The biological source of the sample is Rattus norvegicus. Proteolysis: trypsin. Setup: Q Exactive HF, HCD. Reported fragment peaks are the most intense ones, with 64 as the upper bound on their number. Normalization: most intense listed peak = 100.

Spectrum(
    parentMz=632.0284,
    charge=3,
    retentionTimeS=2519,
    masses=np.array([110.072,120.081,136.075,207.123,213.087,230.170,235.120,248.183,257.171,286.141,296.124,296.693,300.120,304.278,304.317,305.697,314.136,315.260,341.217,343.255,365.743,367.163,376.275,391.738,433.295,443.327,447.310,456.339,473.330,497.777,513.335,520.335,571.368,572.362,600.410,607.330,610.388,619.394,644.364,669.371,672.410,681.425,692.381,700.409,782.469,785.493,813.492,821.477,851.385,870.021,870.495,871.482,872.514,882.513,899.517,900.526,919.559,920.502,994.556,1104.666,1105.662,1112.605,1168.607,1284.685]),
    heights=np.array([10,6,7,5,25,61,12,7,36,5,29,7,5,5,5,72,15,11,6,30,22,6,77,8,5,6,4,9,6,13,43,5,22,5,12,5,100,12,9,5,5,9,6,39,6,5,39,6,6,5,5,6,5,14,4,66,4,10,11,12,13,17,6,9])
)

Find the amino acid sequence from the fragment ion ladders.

Precursor m/z 632.0284, charge 3+, neutral mass 1893.063 Da.

y ions read from the C-terminal end; the starting point is water plus a proton (19.018):
y1 376.275: +357.257 = K(+229.16)
y2 513.335: +137.060 = H
y3 610.388: +97.053 = P
y4 681.425: +71.037 = A
y5 782.469: +101.044 = T
y7 994.556: +212.087 = a gap, perhaps D + P
Last y ion to whole peptide (MH+): 899.51 = an unread stretch

We read the b series from the N-terminus, starting from a proton (1.007):
b1 343.255: +342.248 = L/I with the terminal +229.16
b2 456.339: +113.084 = L/I
b3 571.368: +115.029 = D
b4 700.409: +129.041 = E
b5 813.492: +113.083 = L/I
b6 900.526: +87.034 = S
b8 1112.605: +212.079 = a gap, perhaps D + P
b10 1284.685: +172.080 = a gap, perhaps A + T
Taking water and the last b ion from MH+ leaves 591.38 = an unread stretch

Result: (+229.16)-LLDELS<gap 212.079>TAPHK(+229.16), incomplete where a mass is shown. L stands for leucine or isoleucine, which have the same mass.

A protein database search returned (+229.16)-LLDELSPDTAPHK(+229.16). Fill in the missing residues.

The gap of 212.079 is PD, calculated 212.080.
Peptide mass: 1893.061 Da (calculated).

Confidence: 99%
Ions assigned:
610.388,y3+
376.275,y1+
305.697,y3++
900.526,b6+
230.170,cleaved tag
513.335,y2+
813.492,b5+
700.409,b4+
257.171,y2++
343.255,b1+
296.124,PDT-H2O internal
213.087,PD internal
571.368,b3+
1112.605,b8+
314.136,PDT internal
882.513,b6-H2O+
497.777,y7++
235.120,PH internal
994.556,y7+
315.260,a1+
110.072,immonium H
456.339,b2+
681.425,y4+
1284.685,b10+
391.738,y5++
341.217,y4++
782.469,y5+
207.123,PH-CO internal
300.120,SPD internal
672.410,a4+
785.493,a5+